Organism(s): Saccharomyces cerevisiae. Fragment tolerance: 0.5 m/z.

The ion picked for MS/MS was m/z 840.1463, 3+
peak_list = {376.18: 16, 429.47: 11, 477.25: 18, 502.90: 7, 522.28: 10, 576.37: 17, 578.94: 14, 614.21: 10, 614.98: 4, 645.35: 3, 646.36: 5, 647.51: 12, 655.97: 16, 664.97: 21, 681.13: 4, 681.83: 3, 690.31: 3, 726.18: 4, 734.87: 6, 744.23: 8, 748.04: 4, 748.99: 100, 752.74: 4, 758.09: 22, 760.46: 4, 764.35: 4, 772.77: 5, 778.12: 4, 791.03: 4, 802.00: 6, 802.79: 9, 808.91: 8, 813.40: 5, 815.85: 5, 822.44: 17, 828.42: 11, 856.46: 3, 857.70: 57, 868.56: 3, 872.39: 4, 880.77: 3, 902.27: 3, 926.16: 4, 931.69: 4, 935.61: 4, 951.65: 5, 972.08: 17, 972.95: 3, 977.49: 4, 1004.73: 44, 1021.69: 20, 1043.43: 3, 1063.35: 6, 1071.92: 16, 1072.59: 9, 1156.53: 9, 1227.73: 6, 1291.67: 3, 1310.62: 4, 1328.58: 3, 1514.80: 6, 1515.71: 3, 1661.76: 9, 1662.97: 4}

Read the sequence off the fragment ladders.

At charge 3+, a precursor m/z of 840.1463 gives a neutral mass of 2517.417 Da.

The y ions, taken from the C-terminus, build up from water plus a proton (19.018):
y1 376.18: +357.16 = K(+229.16)
y2 477.25: +101.07 = T
y3 576.37: +99.12 = V
y4 647.51: +71.14 = A
y5 760.46: +112.95 = L/I
y6 857.70: +97.24 = P
y7 1004.73: +147.03 = F
y9 1291.67: +286.94 = maybe M + R, or T + W; order not shown
Delta mass, final y ion to intact peptide (MH+): 1226.75 = unidentified residues

Take a proton (1.007) as the start and read the b series from the N-terminus:
b? 645.35: +644.34 = unidentified residues
b? 744.23: +98.88 = V
b? 872.39: +128.16 = Q
b? 1043.43: +171.04 = maybe G + N; order not shown
b? 1156.53: +113.10 = L/I
b? 1227.73: +71.20 = A
b? 1328.58: +100.85 = T
b? 1661.76: +333.18 = maybe F + W, or M(+15.99) + W; order not shown

b 1328.58 plus y 1004.73 differs from the neutral mass plus two protons by 186.12 = W

That gives [644.34]VQ[171.04]LATWFPLAVTK[+229.1629]; these steps do not settle the rest. L is written for L/I.

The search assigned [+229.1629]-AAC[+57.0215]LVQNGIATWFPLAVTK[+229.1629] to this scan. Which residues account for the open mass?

[+229.1629]-AAC[+57.0215]L accounts for the 644.34 gap (calc. 644.352).
NG accounts for the 171.04 gap (calc. 171.064).
Calculated mass 2517.418 Da; observed 2517.417 Da.

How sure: almost certain, 99%
Fragment annotation:
748.99: b12-H2O^2
857.70: y6
1004.73: y7
758.09: b12^2 or y12-H2O^2
664.97: b11^2
1021.69: b17^2
477.25: y2
576.37: y3
822.44: b13-H2O^2
972.08: b16^2
655.97: b11-H2O^2
376.18: y1
1071.92: b18^2
578.94: b9^2
647.51: y4
429.47: y6^2
522.28: b8^2
614.21: b10^2
1661.76: b13
1156.53: b9
744.23: b5
502.90: y7^2
1227.73: b10
646.36: y9^2
1310.62: b11-H2O
760.46: y5
872.39: b6
1328.58: b11
681.83: y10^2
645.35: b4
1291.67: y9
1043.43: b8